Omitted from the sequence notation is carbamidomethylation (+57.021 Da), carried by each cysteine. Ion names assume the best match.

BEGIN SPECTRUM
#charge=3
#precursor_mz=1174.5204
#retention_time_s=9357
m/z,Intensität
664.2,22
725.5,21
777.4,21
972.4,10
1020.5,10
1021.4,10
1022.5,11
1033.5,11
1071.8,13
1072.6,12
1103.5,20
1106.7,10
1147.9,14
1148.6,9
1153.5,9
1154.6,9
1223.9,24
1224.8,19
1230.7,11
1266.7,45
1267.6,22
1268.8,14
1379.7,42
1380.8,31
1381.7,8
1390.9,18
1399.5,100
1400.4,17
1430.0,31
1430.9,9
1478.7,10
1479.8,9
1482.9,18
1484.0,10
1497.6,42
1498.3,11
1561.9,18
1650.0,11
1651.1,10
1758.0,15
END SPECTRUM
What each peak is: 664.2 (y5), 777.4 (y6 +I), 1106.7 (y9 +DDV), 1266.7 (y10 +C), 1379.7 (y11 +L), 1478.7 (y12 +V), 1650.0 (y14 +GN), 1020.5 (y17++ +CDN[Deamidated]), 1399.5 (y23++), 1497.6 (y25++ +PV), 1103.5 (y27+++ +WK), 725.5 (b6), 1223.9 (b10), 1482.9 (b12 +CV), 1758.0 (b14 +CD), 1022.5 (b17++ +N[Deamidated]GN), 1430.0 (b24++), 1224.8 (b10 13C), 1267.6 (y10 13C), 1380.8 (y11 13C), 1479.8 (y12 13C), 1484.0 (b12 13C), 1651.1 (y14 13C)
Suggested sequence: DVWKPVPCQICVCDN[Deamidated]GNVLCDDVICDEIK
Posterior probability: 75%
Other possibilities: DVWKPVPCQICVCDNGN[Deamidated]VLCDDVICDEIK (confidence 10%)
The fragments leave the site open.

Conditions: The sample is from Sus scrofa domesticus. The sample: material: decellularized breast fatty tissue extracellular matrix. Digestion was done with trypsin. Instrument: LTQ Orbitrap Elite. Low-resolution MS/MS; allow 0.5 m/z on fragment masses.